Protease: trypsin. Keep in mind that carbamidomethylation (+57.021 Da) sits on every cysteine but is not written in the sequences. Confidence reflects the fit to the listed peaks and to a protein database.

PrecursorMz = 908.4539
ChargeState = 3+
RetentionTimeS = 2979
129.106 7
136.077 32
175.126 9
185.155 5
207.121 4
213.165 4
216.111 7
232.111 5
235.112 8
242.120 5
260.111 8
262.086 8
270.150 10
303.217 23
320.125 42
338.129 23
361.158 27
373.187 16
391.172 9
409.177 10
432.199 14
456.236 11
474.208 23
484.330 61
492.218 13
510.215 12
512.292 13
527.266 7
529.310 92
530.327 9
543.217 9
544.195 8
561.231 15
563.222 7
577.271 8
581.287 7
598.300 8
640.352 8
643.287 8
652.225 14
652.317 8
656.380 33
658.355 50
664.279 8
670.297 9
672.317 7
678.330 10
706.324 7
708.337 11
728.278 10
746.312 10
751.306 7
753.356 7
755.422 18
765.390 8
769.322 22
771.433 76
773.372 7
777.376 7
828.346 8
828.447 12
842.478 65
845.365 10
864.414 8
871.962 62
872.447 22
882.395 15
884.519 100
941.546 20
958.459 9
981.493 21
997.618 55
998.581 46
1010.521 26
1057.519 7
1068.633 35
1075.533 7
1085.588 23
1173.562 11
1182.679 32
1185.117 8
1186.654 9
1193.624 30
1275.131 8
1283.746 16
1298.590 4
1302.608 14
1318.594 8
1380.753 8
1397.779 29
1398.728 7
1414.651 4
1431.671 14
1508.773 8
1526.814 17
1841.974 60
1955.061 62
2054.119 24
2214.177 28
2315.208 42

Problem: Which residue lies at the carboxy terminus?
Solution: Arginine, symbol R.

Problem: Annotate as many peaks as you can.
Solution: 303.217 = y2, 529.310 = y4, 658.355 = y5, 771.433 = y6, 884.519 = y7, 997.618 = y8, 1068.633 = y9, 1182.679 = y10, 1283.746 = y11, 1397.779 = y12, 1526.814 = y13, 828.447 = y14^2, 871.962 = y15^2, 1841.974 = y16, 1955.061 = y17, 2054.119 = y18, 2214.177 = y19, 2315.208 = y20, 1193.624 = y21^2, 338.129 = b3, 409.177 = b4, 510.215 = b5, 769.322 = b7, 882.395 = b8, 1275.131 = b23^2, 512.292 = y4-NH3, 640.352 = y5-H2O, 1380.753 = y12-NH3, 1185.117 = y21-NH3^2, 320.125 = b3-H2O, 492.218 = b5-H2O, 751.306 = b7-H2O, 262.086 = int(TC), 361.158 = int(TCV), 136.077 = immonium Y

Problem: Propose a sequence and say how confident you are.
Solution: SSYATCVLVSEENTNAIIIEPEKR (0.99)

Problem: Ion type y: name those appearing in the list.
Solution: y2, y4, y5, y6, y7, y8, y9, y10, y11, y12, y13, y14, y15, y16, y17, y18, y19, y20 and y21.